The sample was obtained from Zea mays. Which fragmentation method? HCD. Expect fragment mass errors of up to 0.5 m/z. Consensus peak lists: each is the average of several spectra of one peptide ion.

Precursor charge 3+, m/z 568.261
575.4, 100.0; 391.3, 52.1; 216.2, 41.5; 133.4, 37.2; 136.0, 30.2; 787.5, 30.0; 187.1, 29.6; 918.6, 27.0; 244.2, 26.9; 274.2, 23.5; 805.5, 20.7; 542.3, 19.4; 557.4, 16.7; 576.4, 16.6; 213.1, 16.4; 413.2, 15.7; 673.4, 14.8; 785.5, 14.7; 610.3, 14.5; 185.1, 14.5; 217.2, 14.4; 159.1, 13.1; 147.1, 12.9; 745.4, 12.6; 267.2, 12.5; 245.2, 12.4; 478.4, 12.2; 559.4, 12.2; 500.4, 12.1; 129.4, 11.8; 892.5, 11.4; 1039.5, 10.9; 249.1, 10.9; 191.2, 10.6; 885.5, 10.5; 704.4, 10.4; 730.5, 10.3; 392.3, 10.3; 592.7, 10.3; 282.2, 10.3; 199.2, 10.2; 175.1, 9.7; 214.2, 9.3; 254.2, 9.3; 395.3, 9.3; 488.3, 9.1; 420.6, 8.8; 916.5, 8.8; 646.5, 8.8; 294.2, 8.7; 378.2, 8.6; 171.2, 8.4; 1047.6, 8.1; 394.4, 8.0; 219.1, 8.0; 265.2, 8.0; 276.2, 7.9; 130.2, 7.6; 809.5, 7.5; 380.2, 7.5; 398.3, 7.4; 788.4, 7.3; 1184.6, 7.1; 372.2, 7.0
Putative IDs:
- GWFQHEMPDPSPFK	very strong, 99%
Share of listed intensity explained: 47%; Residues whose order the peaks leave open: G1-W2, F3-Q4, P8-D9
Ions assigned:
147.1: y1
159.1: Imm-W
216.2: a2
244.2: b2
276.2: y2-H2O
294.2: y2
391.3: y3
392.3: y3 iso1
394.4: y7(2+)
478.4: y4
557.4: y5-H2O
575.4: y5
576.4: y5 iso1
592.7: y10(2+)
673.4: y6-NH3
730.5: y12(2+)
785.5: b6
787.5: y7
788.4: y7 iso1
916.5: b7
918.6: y8
1047.6: y9
1184.6: y10